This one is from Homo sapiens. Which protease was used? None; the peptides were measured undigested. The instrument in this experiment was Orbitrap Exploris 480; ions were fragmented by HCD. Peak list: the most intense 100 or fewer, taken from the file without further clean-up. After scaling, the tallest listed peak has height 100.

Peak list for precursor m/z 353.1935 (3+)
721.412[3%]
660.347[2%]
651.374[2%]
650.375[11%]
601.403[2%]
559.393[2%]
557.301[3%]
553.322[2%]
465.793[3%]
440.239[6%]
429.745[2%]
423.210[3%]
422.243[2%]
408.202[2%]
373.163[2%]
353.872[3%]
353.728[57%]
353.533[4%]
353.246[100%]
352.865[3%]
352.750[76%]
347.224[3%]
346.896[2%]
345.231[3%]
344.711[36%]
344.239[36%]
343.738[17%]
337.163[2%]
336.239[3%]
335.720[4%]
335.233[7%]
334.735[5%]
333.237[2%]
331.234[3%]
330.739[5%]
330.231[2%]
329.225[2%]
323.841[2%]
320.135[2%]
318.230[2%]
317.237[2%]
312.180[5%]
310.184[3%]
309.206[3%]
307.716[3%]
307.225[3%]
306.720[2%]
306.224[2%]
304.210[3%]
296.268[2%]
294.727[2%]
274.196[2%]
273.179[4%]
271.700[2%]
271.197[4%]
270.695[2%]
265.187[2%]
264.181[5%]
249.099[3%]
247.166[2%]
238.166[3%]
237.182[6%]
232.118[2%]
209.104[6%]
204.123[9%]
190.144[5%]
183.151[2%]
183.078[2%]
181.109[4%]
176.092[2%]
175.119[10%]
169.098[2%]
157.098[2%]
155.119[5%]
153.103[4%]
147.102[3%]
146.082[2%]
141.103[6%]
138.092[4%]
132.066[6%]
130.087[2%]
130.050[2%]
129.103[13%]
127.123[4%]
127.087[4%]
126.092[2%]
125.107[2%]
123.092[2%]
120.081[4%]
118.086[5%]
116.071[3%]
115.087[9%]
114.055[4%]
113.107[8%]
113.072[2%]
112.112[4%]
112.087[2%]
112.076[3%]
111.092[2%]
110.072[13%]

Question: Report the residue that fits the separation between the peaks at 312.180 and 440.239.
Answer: The observed gap, 128.059, agrees with the residue mass of glutamine (Q), 128.059.

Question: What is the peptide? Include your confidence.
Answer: AQHAPLQHR 99%

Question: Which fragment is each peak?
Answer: imm H = 110.072, imm R-NH3 = 112.087, y1 = 175.119, b2-NH3 = 183.078, y2 = 312.180, b3-NH3 = 320.135, b3 = 337.163, b4 = 408.202, y3-NH3 = 423.210, y7++ = 429.745, y3 = 440.239, y4 = 553.322, y5 = 650.375, y5 13C = 651.374, y6 = 721.412